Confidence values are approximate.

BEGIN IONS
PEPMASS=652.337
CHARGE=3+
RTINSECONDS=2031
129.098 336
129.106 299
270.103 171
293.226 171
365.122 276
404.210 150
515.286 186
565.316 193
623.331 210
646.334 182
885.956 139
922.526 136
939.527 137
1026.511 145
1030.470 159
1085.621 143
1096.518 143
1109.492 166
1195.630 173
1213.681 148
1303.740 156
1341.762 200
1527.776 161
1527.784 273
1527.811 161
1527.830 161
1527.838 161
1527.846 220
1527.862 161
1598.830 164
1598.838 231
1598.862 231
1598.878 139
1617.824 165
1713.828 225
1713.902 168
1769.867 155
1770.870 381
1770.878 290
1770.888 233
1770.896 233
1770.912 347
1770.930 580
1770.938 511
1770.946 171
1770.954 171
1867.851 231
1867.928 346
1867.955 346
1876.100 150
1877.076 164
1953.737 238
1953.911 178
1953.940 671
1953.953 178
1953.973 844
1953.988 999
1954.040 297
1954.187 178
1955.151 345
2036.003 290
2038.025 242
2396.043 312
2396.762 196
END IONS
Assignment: SPGDAGEQAIRQILDEAGK
How sure: probable, 90%
Other possibilities: none in contention
Modified residues: none
Calculated monoisotopic mass: 1953.9756 Da
Matched intensity: 13%
Backbone bonds with an ion: 9 of 18
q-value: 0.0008
Protein match: Vinculin (VCL, P18206)
Species: Homo sapiens
Observed mass: 1953.989 Da
Labelled peaks: 1867.955 (y18), 1770.896 (y17), 1598.838 (y15), 1341.762 (y12), 515.286 (y9^2), 646.334 (prec-H2O^3), 1713.902 (y16), 1527.811 (y14), 404.210 (y4), 1213.681 (y11), 885.956 (y17^2)

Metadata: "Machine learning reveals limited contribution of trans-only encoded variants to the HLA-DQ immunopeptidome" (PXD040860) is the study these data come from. Species sampled: Homo sapiens. Sample conditions: run type: fraction series; strain: IHW09063; material: HLA-homozygous B lymphoblastoid cells; medium: RPMI with 15% fetal bovine serum and sodium pyruvate; extract: HLA-DQ-bound peptides (SPVL3 antibody affinity eluate); fraction: RP-HPLC fraction 25. The spectra come from peptides that were not subjected to protease digestion. What were the spectra measured on? TripleTOF 5600.